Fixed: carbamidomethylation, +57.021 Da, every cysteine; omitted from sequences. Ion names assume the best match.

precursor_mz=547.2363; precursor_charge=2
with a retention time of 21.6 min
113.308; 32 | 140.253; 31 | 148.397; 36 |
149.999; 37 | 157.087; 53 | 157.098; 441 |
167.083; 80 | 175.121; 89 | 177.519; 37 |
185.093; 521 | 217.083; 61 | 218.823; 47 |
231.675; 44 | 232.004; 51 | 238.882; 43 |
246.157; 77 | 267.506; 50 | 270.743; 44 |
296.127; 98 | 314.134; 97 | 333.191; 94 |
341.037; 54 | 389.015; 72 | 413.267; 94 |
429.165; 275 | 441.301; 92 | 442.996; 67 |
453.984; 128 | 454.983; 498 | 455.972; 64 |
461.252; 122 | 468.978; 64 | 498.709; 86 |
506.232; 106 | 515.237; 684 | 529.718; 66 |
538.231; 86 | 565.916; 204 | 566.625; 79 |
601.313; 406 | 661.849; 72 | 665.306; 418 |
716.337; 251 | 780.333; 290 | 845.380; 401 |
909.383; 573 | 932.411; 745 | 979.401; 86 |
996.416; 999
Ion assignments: 175.121 y(1) +R, 246.157 y(2) +A, 333.191 y(3) +S, 461.252 y(4) +Q, 665.306 y(6) +GM(ox), 780.333 y(7) +D, 909.383 y(8) +E, 996.416 y(9) +S, 498.709 y(9)^2, 185.093 b(2) +PS, 314.134 b(3) +E, 429.165 b(4) +D, 601.313 y(6)-CH4SO, 716.337 y(7)-CH4SO, 845.380 y(8)-CH4SO, 932.411 y(9)-CH4SO, 979.401 y(9)-NH3, 167.083 b(2)-H2O, 296.127 b(3)-H2O, 157.098 a(2), 515.237 prec-CH4SO^2, 538.231 prec-H2O^2, 217.083 internal-SE
Hits:
1. PSEDGM(ox)QSAR (prob. 0.99)
Chemical formula: C41H68N14O19S; Theoretical neutral mass: 1092.4506 Da; Precursor error: +6.8 ppm; Matched intensity: 76%; Protein's organism: Homo sapiens; Neutral mass: 1092.458 Da; Residues the ladder does not order: G5-M6

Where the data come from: The sample was prepared from Homo sapiens. Fragmentation: HCD.